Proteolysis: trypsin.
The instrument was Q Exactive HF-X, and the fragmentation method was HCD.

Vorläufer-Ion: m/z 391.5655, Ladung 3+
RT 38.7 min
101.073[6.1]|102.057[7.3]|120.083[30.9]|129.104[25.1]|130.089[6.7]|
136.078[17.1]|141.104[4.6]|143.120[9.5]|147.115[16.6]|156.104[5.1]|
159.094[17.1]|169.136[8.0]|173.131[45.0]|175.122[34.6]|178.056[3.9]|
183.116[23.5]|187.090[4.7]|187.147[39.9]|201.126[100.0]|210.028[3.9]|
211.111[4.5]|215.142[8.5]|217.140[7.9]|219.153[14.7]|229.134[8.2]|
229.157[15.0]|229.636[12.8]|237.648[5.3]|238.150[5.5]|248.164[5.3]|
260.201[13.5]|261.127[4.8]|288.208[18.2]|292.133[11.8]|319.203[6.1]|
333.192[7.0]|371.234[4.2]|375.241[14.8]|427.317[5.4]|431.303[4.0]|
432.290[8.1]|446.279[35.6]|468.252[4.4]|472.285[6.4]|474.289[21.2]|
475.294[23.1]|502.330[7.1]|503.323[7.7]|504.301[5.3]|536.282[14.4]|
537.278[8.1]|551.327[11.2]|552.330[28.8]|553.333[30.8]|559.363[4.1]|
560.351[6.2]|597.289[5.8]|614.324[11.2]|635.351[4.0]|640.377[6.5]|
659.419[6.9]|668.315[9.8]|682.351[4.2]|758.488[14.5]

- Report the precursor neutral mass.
  1171.675 Da, which is the difference m/z − 1.00728 multiplied by 3.

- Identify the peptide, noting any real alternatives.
  1. KLENELASIR	0.99

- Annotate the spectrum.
  * 102.057 = immonium E
* 175.122 = y1+
* 288.208 = y2+
* 371.234 = b3+
* 375.241 = y3+
* 446.279 = y4+
* 468.252 = b4-NH3+
* 559.363 = y5+
* 614.324 = b5+
Looks chimeric with: TITVVVEGVKK/3 at m/z 391.59, with y1+ 147.115, b2+ 215.142, y4+ 431.303, y5+ 560.351, y6+ 659.419, y7+ 758.488